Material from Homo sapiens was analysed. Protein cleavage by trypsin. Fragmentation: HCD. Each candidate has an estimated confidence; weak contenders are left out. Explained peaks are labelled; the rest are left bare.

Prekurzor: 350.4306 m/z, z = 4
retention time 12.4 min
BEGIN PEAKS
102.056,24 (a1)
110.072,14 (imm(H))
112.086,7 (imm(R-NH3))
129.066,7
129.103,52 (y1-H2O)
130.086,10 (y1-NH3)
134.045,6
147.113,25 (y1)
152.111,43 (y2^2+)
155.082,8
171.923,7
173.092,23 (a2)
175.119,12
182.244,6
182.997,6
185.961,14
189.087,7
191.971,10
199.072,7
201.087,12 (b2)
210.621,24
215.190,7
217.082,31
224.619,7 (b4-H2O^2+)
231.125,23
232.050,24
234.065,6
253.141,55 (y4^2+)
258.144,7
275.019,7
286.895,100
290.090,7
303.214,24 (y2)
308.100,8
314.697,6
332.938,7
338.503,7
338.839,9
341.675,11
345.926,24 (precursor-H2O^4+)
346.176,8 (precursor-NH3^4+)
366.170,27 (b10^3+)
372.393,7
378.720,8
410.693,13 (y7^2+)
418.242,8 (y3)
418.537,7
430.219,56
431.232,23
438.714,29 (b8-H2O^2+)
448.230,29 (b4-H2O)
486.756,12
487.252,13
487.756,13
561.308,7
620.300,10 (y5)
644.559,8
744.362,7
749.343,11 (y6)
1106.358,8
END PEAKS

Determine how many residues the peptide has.
The peptide has 12 residues.

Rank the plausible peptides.
EAKHIAEDSDRK (0.99)

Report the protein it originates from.
Tropomyosin beta chain (TPM2, P07951), residues 150 to 161.